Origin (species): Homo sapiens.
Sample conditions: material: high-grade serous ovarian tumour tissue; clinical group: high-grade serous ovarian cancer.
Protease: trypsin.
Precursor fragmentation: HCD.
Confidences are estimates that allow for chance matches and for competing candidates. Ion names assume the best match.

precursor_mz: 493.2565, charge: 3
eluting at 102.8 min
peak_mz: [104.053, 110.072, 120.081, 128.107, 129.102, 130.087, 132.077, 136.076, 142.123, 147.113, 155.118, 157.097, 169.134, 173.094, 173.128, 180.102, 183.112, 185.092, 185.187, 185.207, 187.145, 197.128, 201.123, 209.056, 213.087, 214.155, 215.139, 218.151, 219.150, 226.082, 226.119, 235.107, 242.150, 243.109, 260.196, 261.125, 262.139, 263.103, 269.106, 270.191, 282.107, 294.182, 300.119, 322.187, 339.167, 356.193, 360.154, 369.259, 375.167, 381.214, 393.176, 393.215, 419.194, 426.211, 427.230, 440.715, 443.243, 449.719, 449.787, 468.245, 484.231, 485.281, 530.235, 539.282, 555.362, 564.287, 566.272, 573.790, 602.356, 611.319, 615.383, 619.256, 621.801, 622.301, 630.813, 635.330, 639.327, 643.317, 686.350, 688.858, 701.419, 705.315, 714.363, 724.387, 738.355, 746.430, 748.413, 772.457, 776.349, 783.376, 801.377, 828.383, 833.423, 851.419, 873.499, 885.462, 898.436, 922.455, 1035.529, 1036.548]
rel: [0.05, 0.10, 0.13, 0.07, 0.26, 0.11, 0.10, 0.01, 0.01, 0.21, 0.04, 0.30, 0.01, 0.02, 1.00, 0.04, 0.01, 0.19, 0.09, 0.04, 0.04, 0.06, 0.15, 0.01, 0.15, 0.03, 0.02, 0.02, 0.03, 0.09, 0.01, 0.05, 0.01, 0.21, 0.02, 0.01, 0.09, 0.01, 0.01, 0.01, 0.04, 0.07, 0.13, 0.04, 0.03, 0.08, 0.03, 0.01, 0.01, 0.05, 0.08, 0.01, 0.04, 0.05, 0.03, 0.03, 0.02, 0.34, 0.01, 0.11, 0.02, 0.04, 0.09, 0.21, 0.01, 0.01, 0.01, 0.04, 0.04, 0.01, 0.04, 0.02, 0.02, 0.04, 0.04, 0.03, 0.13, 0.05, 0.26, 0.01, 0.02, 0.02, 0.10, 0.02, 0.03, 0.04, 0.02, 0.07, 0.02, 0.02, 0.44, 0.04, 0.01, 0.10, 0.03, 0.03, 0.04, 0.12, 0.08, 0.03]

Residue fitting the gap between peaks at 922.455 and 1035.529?
Gap 113.074: leucine or isoleucine (L/I), residue mass 113.084.

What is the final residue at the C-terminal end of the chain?
The residue is lysine (K).

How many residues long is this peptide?
13 residues.

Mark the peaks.
| m/z | ion |
|---|---|
| 147.113 | y1 +K |
| 262.139 | y2 +D |
| 393.176 | y3 +M |
| 530.235 | y4 +H |
| 643.317 | y5 +L |
| 714.363 | y6 +A |
| 851.419 | y7 +H |
| 426.211 | y7^2+ |
| 922.455 | y8 +A |
| 1035.529 | y9 +L |
| 639.327 | y11^2+ +NQ |
| 688.858 | y12^2+ +V |
| 201.123 | b2 +TV |
| 129.102 | y1-18 |
| 130.087 | y1-17 |
| 375.167 | y3-18 |
| 833.423 | y7-18 |
| 573.790 | y10-17^2+ |
| 630.813 | y11-17^2+ |
| 183.112 | b2-18 |
| 539.282 | b5-17 |
| 173.128 | a2 |
| 322.187 | internal-LAH |
| 356.193 | internal-NQL |
| 427.230 | internal-NQLA |
| 104.053 | immonium M |
| 110.072 | immonium H |

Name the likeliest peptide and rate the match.
TVNQLAHALHMDK
Confidence in the match: 0.99
Competing matches: -